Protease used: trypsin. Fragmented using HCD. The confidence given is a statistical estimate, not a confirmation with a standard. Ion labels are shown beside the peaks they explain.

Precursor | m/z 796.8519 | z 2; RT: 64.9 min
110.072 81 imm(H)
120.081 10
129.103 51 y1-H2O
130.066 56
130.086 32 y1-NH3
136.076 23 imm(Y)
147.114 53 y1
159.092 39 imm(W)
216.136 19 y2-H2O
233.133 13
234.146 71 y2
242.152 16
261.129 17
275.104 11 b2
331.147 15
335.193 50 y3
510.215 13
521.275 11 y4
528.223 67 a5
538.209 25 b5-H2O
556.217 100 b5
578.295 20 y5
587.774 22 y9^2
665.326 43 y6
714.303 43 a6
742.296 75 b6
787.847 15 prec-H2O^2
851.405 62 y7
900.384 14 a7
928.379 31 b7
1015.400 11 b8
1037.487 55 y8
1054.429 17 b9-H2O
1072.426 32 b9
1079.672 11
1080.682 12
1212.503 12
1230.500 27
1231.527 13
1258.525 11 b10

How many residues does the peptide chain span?
Residues: 13.

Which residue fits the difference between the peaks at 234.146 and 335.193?
The residue matching the gap of 101.047 is threonine (T), residue mass 101.048.

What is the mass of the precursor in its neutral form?
A neutral mass of 1591.689 Da follows from (m/z − 1.00728) × 2.

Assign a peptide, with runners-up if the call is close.
[Gln->pyro-Glu]-QYGSHWWSGWTSK
Estimated confidence: confident
Not ruled out: nothing close